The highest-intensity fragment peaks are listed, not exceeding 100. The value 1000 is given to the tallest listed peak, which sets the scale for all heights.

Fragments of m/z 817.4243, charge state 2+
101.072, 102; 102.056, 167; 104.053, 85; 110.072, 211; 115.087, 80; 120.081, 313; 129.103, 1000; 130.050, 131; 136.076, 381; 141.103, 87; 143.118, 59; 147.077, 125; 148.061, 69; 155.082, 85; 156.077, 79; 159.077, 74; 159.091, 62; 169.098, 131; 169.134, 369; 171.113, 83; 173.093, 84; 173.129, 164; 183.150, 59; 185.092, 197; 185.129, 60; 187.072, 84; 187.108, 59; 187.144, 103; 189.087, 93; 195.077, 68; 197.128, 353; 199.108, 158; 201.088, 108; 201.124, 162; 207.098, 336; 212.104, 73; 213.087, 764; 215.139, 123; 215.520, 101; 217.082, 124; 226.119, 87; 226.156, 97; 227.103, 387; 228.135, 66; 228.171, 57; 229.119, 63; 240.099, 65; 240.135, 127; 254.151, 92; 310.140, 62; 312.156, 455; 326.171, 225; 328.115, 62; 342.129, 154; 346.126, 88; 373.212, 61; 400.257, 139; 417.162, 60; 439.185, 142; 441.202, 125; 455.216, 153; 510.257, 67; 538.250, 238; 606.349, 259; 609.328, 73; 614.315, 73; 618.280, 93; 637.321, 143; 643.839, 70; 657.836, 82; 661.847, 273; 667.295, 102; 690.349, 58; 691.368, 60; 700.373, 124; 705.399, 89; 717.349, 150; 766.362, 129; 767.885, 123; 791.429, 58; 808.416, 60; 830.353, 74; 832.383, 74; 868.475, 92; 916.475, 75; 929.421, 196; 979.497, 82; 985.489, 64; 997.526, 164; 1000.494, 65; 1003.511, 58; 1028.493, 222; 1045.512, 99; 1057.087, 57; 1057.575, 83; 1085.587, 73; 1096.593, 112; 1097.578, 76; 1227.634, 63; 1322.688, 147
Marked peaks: 207.098 = y2 +TS, 606.349 = y6, 868.475 = y8 +YV, 997.526 = y9 +E, 1096.593 = y10 +V, 1322.688 = y12 +PE, 661.847 = y12²⁺, 767.885 = y14²⁺ +PD, 197.128 = b2 +VP, 312.156 = b3 +D, 538.250 = b5 +PE, 637.321 = b6 +V, 766.362 = b7 +E, 929.421 = b8 +Y, 1028.493 = b9 +V, 1227.634 = b11 +KA, 614.315 = b11²⁺, 657.836 = b12²⁺ +S, 189.087 = y2-H2O, 979.497 = y9-H2O, 169.134 = a2, 510.257 = a5, 609.328 = a6, 1000.494 = a9, 808.416 = precursor-H2O²⁺, 310.140 = int(PDP), 326.171 = int(PEV), 342.129 = int(DPE), 373.212 = int(ASIT), 400.257 = int(KASI), 439.185 = int(PDPE), 455.216 = int(PEVE), 618.280 = int(PEVEY), 667.295 = int(PDPEVE), 717.349 = int(PEVEYV), 102.056 = imm(E), 136.076 = imm(Y)
Call: VPDPEVEYVKASITS
How sure: near certain
Monoisotopic mass: 1632.8247 Da
Precursor mass error: +5.7 ppm
Matched intensity: 44%
Backbone bonds with an ion: 11 of 14
Observed mass: 1632.834 Da
Order not fixed by the main ion series: P4-E5, K10-A11, T14-S15

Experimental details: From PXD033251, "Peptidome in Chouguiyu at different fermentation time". Sampled organism(s): Siniperca chuatsi. Conditions of this sample: material: fermented fish (Chouguiyu); treatment: spontaneous fermentation; time: 8 days fermentation; extract: peptide extract (0.01 M HCl, ethanol deproteinised). Which protease was used? None; the peptides were measured undigested. Instrument: Q Exactive HF; fragmentation: HCD.